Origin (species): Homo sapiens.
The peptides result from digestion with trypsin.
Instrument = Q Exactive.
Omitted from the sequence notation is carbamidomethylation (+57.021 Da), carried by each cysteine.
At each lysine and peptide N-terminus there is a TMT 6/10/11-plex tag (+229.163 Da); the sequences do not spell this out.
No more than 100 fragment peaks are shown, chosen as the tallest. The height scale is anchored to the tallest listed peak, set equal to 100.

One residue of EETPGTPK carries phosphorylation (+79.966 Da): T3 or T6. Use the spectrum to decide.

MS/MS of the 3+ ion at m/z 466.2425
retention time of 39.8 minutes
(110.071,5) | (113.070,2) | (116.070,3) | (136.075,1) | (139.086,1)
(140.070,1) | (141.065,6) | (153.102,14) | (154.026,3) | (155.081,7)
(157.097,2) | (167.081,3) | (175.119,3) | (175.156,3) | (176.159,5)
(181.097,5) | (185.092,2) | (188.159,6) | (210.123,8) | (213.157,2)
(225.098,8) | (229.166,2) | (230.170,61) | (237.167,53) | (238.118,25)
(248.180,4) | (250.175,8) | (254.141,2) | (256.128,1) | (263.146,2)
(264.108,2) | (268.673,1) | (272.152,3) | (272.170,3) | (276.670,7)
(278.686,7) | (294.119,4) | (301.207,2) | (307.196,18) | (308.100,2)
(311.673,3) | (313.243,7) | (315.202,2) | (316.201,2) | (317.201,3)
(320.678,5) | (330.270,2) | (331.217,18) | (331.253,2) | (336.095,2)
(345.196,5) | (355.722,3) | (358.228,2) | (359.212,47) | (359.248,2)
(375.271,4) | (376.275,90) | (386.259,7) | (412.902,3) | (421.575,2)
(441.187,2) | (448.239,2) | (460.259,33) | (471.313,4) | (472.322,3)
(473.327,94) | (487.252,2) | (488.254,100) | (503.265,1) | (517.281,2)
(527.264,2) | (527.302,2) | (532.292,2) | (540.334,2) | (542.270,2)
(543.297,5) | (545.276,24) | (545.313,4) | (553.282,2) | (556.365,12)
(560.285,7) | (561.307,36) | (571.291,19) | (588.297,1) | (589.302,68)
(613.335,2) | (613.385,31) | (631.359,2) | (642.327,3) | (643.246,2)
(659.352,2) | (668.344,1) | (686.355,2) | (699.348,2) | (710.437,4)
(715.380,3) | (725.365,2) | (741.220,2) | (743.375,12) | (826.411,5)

The ion evidence from b3 at 589.302, b4 at 686.355 and b5 at 743.375 matches a modified T6 and not a modification on T3. It is on T6, making the peptide EETPGT(ph)PK.

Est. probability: 99%
Ion assignments: 376.275 [y1], 473.327 [y2], 237.167 [y2^2+], 359.212 [b1], 488.254 [b2], 589.302 [b3], 686.355 [b4], 743.375 [b5], 359.248 [y1-NH3], 556.365 [y3-H3PO4], 278.686 [y3-H3PO4^2+], 613.385 [y4-H3PO4], 307.196 [y4-H3PO4^2+], 710.437 [y5-H3PO4], 355.722 [y5-H3PO4^2+], 571.291 [b3-H2O], 668.344 [b4-H2O], 725.365 [b5-H2O], 826.411 [b6-H3PO4], 331.217 [a1], 460.259 [a2], 561.307 [a3], 715.380 [a5], 155.081 [internal PG], 238.118 [internal TPG-H2O], 256.128 [internal TPG], 336.095 [internal PGT(ph)], 230.170 [tag ion]